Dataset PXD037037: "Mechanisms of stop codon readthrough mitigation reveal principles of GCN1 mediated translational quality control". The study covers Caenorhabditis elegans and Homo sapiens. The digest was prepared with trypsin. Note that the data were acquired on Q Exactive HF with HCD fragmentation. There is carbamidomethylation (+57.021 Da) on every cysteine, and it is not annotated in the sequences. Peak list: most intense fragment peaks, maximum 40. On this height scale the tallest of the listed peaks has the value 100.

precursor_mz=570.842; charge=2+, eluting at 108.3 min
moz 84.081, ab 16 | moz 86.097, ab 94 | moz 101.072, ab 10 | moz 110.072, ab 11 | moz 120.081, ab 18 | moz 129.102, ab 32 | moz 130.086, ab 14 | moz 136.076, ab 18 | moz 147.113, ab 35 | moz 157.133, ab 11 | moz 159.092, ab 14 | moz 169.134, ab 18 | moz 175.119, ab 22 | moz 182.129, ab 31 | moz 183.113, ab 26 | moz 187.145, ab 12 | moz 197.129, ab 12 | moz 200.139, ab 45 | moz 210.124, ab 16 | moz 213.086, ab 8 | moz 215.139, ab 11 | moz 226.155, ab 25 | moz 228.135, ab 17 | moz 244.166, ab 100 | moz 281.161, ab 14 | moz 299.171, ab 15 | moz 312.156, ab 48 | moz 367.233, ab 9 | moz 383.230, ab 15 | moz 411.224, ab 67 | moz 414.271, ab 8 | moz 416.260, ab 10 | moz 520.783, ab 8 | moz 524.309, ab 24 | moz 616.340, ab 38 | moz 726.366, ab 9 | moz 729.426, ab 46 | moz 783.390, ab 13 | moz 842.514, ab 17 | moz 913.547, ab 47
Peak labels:
86.097,immonium L/I
913.547,y8
729.426,y6
200.139,a2
616.340,y5
175.119,y1
228.135,b2
842.514,y7
210.124,b2-H2O
299.171,b3
281.161,b3-H2O
416.260,y3
101.072,a1
Candidate peptides:
#1 QVAIIAELQR (0.99)
Modified residues: none
Molecular formula: C50H89N15O15
Monoisotopic mass: 1139.6663 Da
Backbone bonds with an ion: 6 of 9
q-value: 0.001
Source protein: Spectrin beta chain (sma-1, G5EFW3)